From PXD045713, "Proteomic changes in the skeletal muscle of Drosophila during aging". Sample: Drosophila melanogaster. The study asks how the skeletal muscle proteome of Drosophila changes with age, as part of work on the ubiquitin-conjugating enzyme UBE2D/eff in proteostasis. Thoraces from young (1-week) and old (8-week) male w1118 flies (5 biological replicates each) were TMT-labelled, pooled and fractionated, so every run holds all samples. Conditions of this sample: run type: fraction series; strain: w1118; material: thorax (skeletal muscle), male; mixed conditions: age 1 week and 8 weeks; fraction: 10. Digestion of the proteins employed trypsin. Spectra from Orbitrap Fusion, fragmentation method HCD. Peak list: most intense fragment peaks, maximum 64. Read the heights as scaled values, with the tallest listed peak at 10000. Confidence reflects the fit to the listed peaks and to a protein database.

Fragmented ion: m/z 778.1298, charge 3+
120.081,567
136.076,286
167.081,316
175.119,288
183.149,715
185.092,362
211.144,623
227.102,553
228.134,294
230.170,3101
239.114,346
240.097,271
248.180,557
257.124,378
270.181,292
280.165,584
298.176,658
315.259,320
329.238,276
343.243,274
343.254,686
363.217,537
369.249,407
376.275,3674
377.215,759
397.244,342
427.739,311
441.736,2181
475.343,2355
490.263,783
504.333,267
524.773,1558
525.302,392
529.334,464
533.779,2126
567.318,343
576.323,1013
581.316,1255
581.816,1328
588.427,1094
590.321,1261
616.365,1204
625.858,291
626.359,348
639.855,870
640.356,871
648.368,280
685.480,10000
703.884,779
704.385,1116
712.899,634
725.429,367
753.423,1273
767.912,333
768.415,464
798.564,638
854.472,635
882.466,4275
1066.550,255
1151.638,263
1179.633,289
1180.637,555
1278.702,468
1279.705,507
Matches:
1) (tmt)-LWSHEPSLVQQIPLVK(tmt) (0.99)
Mods: a TMT 6/10/11-plex tag on the N-terminus and a TMT 6/10/11-plex tag on K16
Elemental formula: C104[13C]8H180N24[15N]2O27
Mass error: -1.9 ppm
Explained intensity: 87%
Backbone bonds with an ion: 15 of 15
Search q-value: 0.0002
Source protein: Ligatin (eIF2D, Q9GU72)
Residues: 177-192
Observed mass: 2331.368 Da
Residues the ladder does not order: none
Interpreted peaks:
685.480 → y4
882.466 → b5
376.275 → y1
230.170 → whole tag
475.343 → y2
441.736 → b5++
533.779 → b7++
524.773 → b7-H2O++
581.816 → b8-H2O++ M+1
753.423 → b4
590.321 → b8++
581.316 → b8-H2O++
616.365 → b3
704.385 → b10++ M+1
588.427 → y3
640.356 → b9++ M+1
639.855 → b9++
490.263 → b6++
703.884 → b10++
377.215 → b4++
183.149 → internal-IP-CO
343.254 → b1
298.176 → internal-PSL
798.564 → y5
854.472 → a5
211.144 → internal-IP
280.165 → internal-PSL-H2O
227.102 → internal-EP
1279.705 → b9 M+1
1278.702 → b9
768.415 → b11++ M+1
529.334 → b2
525.302 → internal-PSLVQ
257.124 → internal-QQ
725.429 → a4
185.092 → internal-PS
397.244 → internal-PSLV
767.912 → b11++
315.259 → a1
167.081 → internal-PS-H2O
228.134 → internal-VQ
1179.633 → b8
343.243 → y4++
1151.638 → a8
1066.550 → b7